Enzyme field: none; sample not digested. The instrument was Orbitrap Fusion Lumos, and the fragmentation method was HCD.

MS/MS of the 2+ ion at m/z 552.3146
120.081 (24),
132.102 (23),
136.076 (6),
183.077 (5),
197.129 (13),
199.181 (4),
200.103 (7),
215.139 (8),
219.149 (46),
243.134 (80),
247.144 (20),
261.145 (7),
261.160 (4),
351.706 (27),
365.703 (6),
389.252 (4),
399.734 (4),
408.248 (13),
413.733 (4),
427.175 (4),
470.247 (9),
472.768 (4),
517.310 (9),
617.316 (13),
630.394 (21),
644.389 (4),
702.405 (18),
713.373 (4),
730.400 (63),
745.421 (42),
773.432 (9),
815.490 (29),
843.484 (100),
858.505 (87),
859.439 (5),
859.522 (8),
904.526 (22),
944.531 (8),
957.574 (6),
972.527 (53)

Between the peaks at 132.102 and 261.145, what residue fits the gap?
That is a gap of 129.043, so it matches glutamate (E) (residue mass 129.043).

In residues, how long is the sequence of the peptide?
The peptide is 9 residues long.

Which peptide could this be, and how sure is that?
AQNRFLLEL
Est. probability: 99%

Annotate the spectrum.
mz,ion
120.081,imm(F)
132.102,y_1
183.077,b_2-NH3
200.103,b_2
243.134,y_2-H2O
261.145,y_2
261.160,FL internal
365.703,b_6^2+
413.733,b_7-NH3^2+
470.247,b_4
617.316,b_5
702.405,a_6
713.373,b_6-NH3
730.400,b_6
815.490,a_7
843.484,b_7
904.526,y_7
944.531,a_8
972.527,b_8
Apparently also in the isolation window: FVIDLQTRL, 2+, precursor 552.83. Ions: b_2 247.144, y_3 389.252, y_4 517.310, y_5 630.394, y_6 745.421, y_7 858.505, y_8 957.574